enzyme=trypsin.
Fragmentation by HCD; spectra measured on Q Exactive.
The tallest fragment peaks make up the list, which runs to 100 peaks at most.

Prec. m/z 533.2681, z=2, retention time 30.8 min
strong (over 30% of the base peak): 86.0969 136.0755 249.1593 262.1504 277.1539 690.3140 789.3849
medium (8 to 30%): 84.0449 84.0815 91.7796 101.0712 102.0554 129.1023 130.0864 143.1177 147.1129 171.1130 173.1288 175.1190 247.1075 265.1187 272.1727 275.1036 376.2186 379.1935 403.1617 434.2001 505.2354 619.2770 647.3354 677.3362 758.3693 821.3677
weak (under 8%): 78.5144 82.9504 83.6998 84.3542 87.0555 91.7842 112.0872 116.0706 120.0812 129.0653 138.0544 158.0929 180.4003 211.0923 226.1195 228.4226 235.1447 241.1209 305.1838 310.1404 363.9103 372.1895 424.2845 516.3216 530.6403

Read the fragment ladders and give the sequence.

The precursor at m/z 533.2681, charge 2+, has a neutral mass of 1064.522 Da.

y ladder as read from the C-terminus, with water plus a proton (19.018) as the base:
y1 175.1190: +156.1012 = R
y2 262.1504: +87.0314 = S
y4 434.2001: +172.0497 = perhaps D + G (order unknown)
y5 505.2354: +71.0353 = A
y6 619.2770: +114.0416 = N
y7 690.3140: +71.0370 = A
y8 789.3849: +99.0709 = V
Gap between the last y ion and the whole peptide (MH+): 276.14 = perhaps L/I + Y (order unknown)

From the N-terminus, the b series, with one proton (1.007) as its origin:
b2 277.1539: +276.1466 = perhaps L/I + Y (order unknown)
b3 376.2186: +99.0647 = V

Together the steps give [gap 276.1466]VANA[gap 172.0497]SR, with each open stretch written as its mass.

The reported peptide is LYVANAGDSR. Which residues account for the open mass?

276.1466: LY, 276.147 by calculation
172.0497: GD, 172.048 by calculation
The whole peptide comes to 1064.525 Da, against 1064.522 measured.

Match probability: 0.99
Ions assigned: y1 +R 175.1190; y2 +S 262.1504; y4 +GD 434.2001; y5 +A 505.2354; y6 +N 619.2770; y6 2+ 310.1404; y7 +A 690.3140; y8 +V 789.3849; b2 +LY 277.1539; b3 +V 376.2186; y1-NH3 158.0929; a2 249.1593; int. AG-CO 101.0712; int. AG 129.0653; int. VA-CO 143.1177; int. VA 171.1130; immonium L/I 86.0969; immonium N 87.0555; immonium R-NH3 112.0872; immonium Y 136.0755